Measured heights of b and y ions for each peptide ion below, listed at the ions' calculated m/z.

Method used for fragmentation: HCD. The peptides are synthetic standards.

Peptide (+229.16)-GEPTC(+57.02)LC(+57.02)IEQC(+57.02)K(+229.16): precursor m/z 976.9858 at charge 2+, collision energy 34
287.19:15.0(b1) 376.28:30.0(y1) 416.23:100.0(b2) 536.31:25.0(y2) 614.33:10.0(b4) 664.36:35.0(y3)
769.37:5.0(y10²⁺) 774.37:15.0(b5) 793.41:35.0(y4) 887.45:10.0(b6) 906.49:10.0(y5) 1047.48:15.0(b7)
1066.52:20.0(y6) 1160.56:10.0(b8) 1179.61:10.0(y7) 1289.61:10.0(b9) 1339.64:5.0(y8) 1417.67:5.0(b10)
1537.74:15.0(y10)

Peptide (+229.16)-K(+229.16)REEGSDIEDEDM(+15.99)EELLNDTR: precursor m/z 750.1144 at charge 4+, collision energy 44
175.12:31.0(y1) 276.17:98.0(y2) 372.27:4.0(b2²⁺) 382.56:1.0(b6³⁺) 391.19:5.0(y3) 420.90:36.0(b7³⁺)
436.79:4.0(b3²⁺) 458.60:1.0(b8³⁺) 501.31:7.0(b4²⁺) 501.61:4.0(b9³⁺) 505.24:15.0(y4) 529.82:2.0(b5²⁺)
539.95:8.0(b10³⁺) 573.34:4.0(b6²⁺) 582.97:2.0(b11³⁺) 587.43:2.0(b1) 618.32:21.0(y5) 621.31:3.0(b12³⁺)
630.85:100.0(b7²⁺) 687.39:8.0(b8²⁺) 731.40:18.0(y6) 751.91:14.0(b9²⁺) 809.43:31.0(b10²⁺) 860.45:11.0(y7)
873.95:4.0(b11²⁺) 931.46:13.0(b12²⁺) 989.49:8.0(y8) 1260.69:4.0(b7)

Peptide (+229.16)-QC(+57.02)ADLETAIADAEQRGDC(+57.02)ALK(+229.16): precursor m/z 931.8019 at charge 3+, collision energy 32
358.23:16.7(b1) 376.28:33.3(y1) 588.82:33.3(y8²⁺) 688.86:100.0(y10²⁺) 704.32:33.3(b4) 720.43:33.3(y4)
1037.49:33.3(b17²⁺) 1045.54:16.7(y17²⁺)

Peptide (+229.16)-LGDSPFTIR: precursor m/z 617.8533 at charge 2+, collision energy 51
175.12:63.0(y1) 288.20:11.0(y2) 343.25:16.0(b1) 389.25:4.0(y3) 400.28:12.0(b2) 515.30:100.0(b3)
602.33:51.0(b4) 633.37:5.0(y5) 699.39:3.0(b5) 720.40:13.0(y6) 846.46:2.0(b6)